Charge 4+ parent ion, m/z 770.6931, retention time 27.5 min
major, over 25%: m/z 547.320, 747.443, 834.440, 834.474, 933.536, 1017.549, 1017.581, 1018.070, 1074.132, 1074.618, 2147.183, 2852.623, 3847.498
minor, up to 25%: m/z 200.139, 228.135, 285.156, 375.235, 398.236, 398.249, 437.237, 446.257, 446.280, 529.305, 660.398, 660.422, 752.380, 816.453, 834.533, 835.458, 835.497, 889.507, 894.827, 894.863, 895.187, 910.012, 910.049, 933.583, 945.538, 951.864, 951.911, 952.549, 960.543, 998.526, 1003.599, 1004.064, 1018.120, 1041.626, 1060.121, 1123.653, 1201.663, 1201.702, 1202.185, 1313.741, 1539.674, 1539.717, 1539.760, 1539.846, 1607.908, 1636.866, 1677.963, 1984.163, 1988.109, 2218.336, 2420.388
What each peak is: y3 +SLR 375.235, y4 +A 446.280, y5 +T 547.320, y6 +I 660.398, y7 +S 747.443, y8 +S 834.474, y9 +V 933.536, y24^3+ 894.827, y26 +GI 2852.623, b2 +NL 228.135, b3 +G 285.156, b4 +I 398.236, b9 998.526, b16^2+ 910.012, b18^2+ +SQ 1017.581, b19 +I 2147.183, b20^2+ +V 1123.653, b22 +SS 2420.388, y5-H2O 529.305, y8-H2O 816.453, b22-H2O^2+ 1201.663, a2 200.139
Suggested sequence: NLGIPRPSYPNLNRLISQIVSSITASLR
Reliability: 90%
Also possible: none
Modified residues: none | Error: +4.2 ppm | Explained intensity: 55% | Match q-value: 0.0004 | Precursor neutral mass: 3078.743 Da

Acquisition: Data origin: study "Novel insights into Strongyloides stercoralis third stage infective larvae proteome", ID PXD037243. Sample from Strongyloides stercoralis. Sample conditions: material: infective third-stage larvae (iL3); time: 3 days agar plate culture; extract: RapiGest SF in TEAB lysate, tryptic digest. For digestion, trypsin was used. These spectra were measured on TripleTOF 5600.